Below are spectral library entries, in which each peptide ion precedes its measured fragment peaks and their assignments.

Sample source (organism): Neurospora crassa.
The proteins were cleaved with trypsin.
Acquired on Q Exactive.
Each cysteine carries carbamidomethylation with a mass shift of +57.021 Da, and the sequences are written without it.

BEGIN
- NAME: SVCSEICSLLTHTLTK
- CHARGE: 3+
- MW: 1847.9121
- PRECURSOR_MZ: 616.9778
Peak m/z,rel_int,Annotation
1286.708,24,y11
1173.633,98,y10
1013.603,83,y9
997.503,25,
995.580,22,y9-18
926.591,35,
884.424,20,
814.480,31,
813.503,68,
805.479,31,
700.402,121,y6
682.386,31,y6-18
599.355,73,y5
587.319,25,y10^2
581.342,23,y5-18
548.318,21,
545.328,28,
490.197,45,int CSEI
462.292,53,y4
462.204,23,
453.246,44,int LTHT
435.234,37,
377.113,219,int CSE
361.246,30,y3
361.155,29,int ICS
359.103,147,int CSE-18
347.139,21,b3
343.146,28,int ICS-18
340.163,23,int THT
330.167,24,int SEI
300.156,25,
268.093,25,
248.161,72,y2
248.071,109,int CS
239.114,45,int TH
230.060,73,int CS-18
229.119,65,
220.076,62,int CS-28
217.082,79,int SE
215.140,50,int LT
201.124,156,int SL
200.140,39,
200.104,30,
197.129,25,int LT-18
189.087,23,int SE-28
187.108,146,b2
184.074,39,
183.113,31,int SL-18
175.120,25,
173.129,21,int SL-28
159.113,999,a2
157.062,53,
147.113,75,y1
136.077,35,
133.043,301,imm. C(cam)
131.118,24,
130.087,51,y1-17
129.103,67,y1-18
120.081,73,
116.017,22,
114.092,81,
110.072,70,imm. H
102.056,33,imm. E
101.072,21,
END
Assignment confidence: confident

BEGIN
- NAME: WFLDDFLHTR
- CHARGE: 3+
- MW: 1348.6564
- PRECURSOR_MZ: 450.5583
Peak m/z,rel_int,Annotation
1016.513,45,y8
903.433,391,y7
886.401,19,y7-17
885.414,38,y7-18
788.407,213,y6
771.380,21,y6-17
673.380,300,y5
660.267,20,
656.359,19,y5-17
526.311,260,y4
452.222,50,y7^2
413.227,477,y3
396.198,74,y3-17
395.214,63,y3-18
394.706,55,y6^2
378.129,61,int DDF
344.147,83,int LDD
337.194,47,y5^2
334.159,52,b2
317.130,99,
306.161,92,a2
289.134,334,
276.167,237,y2
271.145,18,
263.660,34,y4^2
263.103,21,int DF
261.160,56,int FL
261.139,49,
259.143,50,y2-17
251.151,56,int LH
247.123,41,
244.113,120,
239.115,58,int HT
235.108,56,int DF-28
234.128,191,
233.166,275,int FL-28
232.113,22,
231.062,37,int DD
230.097,18,
229.119,62,int LD
207.117,130,y3^2
201.124,74,int LD-28
198.112,19,y3-18^2
187.087,76,
184.074,250,
183.113,52,
175.120,247,y1
170.061,834,
160.076,36,
159.092,705,imm. W
159.078,22,
157.134,37,
147.113,18,
144.081,46,
142.066,20,
136.076,41,
132.081,328,
130.066,186,
129.103,43,
120.081,999,imm. F
112.088,23,imm. R-17
110.072,244,imm. H
104.108,41,
103.055,20,
END
Assignment confidence: confident

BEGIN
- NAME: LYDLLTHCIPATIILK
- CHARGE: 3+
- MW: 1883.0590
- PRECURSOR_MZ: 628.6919
Peak m/z,rel_int,Annotation
1104.538,55,
1028.619,61,y9
1016.481,71,b8
853.425,136,
813.480,69,
800.393,60,
755.503,217,y7
740.335,72,
676.419,86,
625.315,46,
603.345,44,
590.313,54,
583.347,53,y10^2
580.308,46,
529.347,51,
513.350,44,
496.315,93,int PATII
407.242,54,
392.183,114,b3
383.230,120,int IPAT
373.283,69,y3
365.219,49,
355.234,52,
279.098,59,int YD
277.155,84,b2
270.145,92,int PAT
260.198,171,y2
252.135,110,int PAT-18
249.161,535,a2
242.151,46,
239.115,61,int TH
229.118,90,int DL
228.135,45,
227.176,46,int LL
217.137,53,
215.139,67,int LT
201.124,139,int DL-28
199.181,58,int LL-28
197.129,69,int LT-18
187.144,74,y3^2
187.108,43,
186.124,55,
185.165,76,
185.130,83,
184.074,223,
183.150,59,
183.113,43,
175.120,201,
169.134,52,
169.098,64,int PA
159.092,142,
157.134,124,
147.113,241,y1
143.118,44,
141.102,49,int PA-28
136.076,999,imm. Y
130.087,146,y1-17
130.066,58,
129.103,340,y1-18
120.081,331,
110.072,310,imm. H
104.054,77,
102.056,65,
101.071,46,
END
Assignment confidence: confident

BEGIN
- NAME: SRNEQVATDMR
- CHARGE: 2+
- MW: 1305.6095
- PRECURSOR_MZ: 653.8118
Peak m/z,rel_int,Annotation
1064.471,14,
1063.496,52,y9
1029.493,84,
1011.481,23,
1001.466,521,b9
957.446,24,
949.439,13,y8
929.478,72,
900.452,106,
886.437,12,b8
820.401,37,y7
813.423,48,
785.386,26,b7
757.397,12,a7
714.358,31,b6
712.374,76,
692.343,36,y6
686.356,25,a6
645.294,13,parent-17^2
615.287,34,b5
601.780,23,y10-17^2
598.261,12,b5-17
593.271,58,y5
575.321,56,
522.238,12,y4
506.246,29,
487.226,61,b4
470.202,22,b4-17
459.228,12,
450.732,12,
446.272,49,
407.159,26,
372.155,14,int NEQ
358.185,24,b3
356.692,40,
345.227,14,
341.158,26,b3-17
308.154,11,
306.160,999,y2
289.133,72,y2-17
288.151,11,y2-18
278.114,49,
261.088,35,
250.119,170,
244.141,34,b2
244.093,11,int NE
233.093,36,
227.114,87,b2-17
217.083,12,int TD
209.104,11,
175.119,200,y1
174.070,35,
158.093,61,y1-17
146.060,30,
143.118,10,
136.076,102,
136.062,175,
129.103,53,
116.071,14,
115.087,27,
112.088,25,imm. R-17
110.072,69,
104.054,27,imm. M
102.055,25,imm. E
END
Assignment confidence: confident

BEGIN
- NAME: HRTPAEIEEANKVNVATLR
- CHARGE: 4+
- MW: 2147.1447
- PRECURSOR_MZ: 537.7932
Peak m/z,rel_int,Annotation
900.567,78,y8
871.508,59,
805.425,76,b7
804.423,60,
796.415,62,
785.384,54,
772.460,727,y7
766.429,85,
692.349,920,b6
673.402,999,y6
670.341,65,
664.355,262,a6
656.361,88,
655.350,56,
653.328,64,
648.333,60,
643.345,63,
563.304,171,b5
559.357,191,y5
544.318,217,
535.311,73,a5
533.278,162,
532.261,79,b9^2
481.275,166,
480.759,81,
467.742,82,b8^2
460.289,451,y4
453.281,60,
452.249,180,
428.731,209,
403.219,215,b7^2
389.254,149,y3
382.209,210,
354.211,55,
346.678,508,b6^2
335.675,67,
332.680,166,
311.172,251,
308.171,62,
297.156,158,
294.169,65,b2
293.161,77,
284.161,254,
282.157,188,b5^2
272.173,527,
268.160,93,
260.199,59,
226.120,464,
224.625,228,
215.140,160,int TL
212.103,318,
209.093,57,
201.124,163,
185.093,78,
183.114,156,
175.119,517,y1
173.129,79,
171.113,76,int VA
147.113,174,
130.086,268,
129.103,900,
120.081,236,
110.072,446,imm. H
102.056,215,imm. E
END
Assignment confidence: confident